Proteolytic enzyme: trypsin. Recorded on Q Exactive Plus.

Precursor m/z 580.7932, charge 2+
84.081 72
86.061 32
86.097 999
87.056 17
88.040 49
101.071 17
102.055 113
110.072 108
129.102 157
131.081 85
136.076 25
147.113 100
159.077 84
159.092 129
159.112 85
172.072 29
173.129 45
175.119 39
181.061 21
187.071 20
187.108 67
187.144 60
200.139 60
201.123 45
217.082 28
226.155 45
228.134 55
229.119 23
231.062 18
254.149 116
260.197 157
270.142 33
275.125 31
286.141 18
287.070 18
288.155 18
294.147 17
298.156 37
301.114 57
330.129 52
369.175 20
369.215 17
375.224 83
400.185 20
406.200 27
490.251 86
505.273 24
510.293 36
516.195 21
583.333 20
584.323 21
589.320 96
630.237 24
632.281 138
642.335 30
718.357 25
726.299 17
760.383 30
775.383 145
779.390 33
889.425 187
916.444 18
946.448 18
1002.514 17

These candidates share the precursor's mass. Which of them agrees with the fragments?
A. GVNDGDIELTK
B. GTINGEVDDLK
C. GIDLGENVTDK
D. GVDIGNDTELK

B. b and y ions matched in the spectrum: 1 for A, 10 for B, 2 for C and 2 for D.

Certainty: 0.99
Explained peaks:
* 84.081 = K-17 immonium
* 86.097 = L/I immonium
* 87.056 = N immonium
* 88.040 = D immonium
* 102.055 = E immonium
* 129.102 = y1-18
* 131.081 = a2
* 147.113 = y1
* 159.077 = b2
* 172.072 = internal NG
* 187.071 = internal GE
* 200.139 = internal IN-28
* 201.123 = internal EV-28
* 228.134 = internal IN
* 229.119 = internal EV
* 231.062 = internal DD
* 254.149 = b3-18
* 260.197 = y2
* 286.141 = internal GEV
* 301.114 = internal NGE
* 330.129 = internal VDD
* 369.175 = b4-17
* 375.224 = y3
* 400.185 = internal NGEV
* 490.251 = y4
* 589.320 = y5
* 718.357 = y6
* 775.383 = y7
* 889.425 = y8
* 1002.514 = y9
Apparently also in the isolation window: SVTVVEDDEDEDGDDLLHHHHVSGSR [z=5] - y1 175.119, b2 187.108, b3 288.155, y5 505.273, y6 642.335, y7 779.390, y8 916.444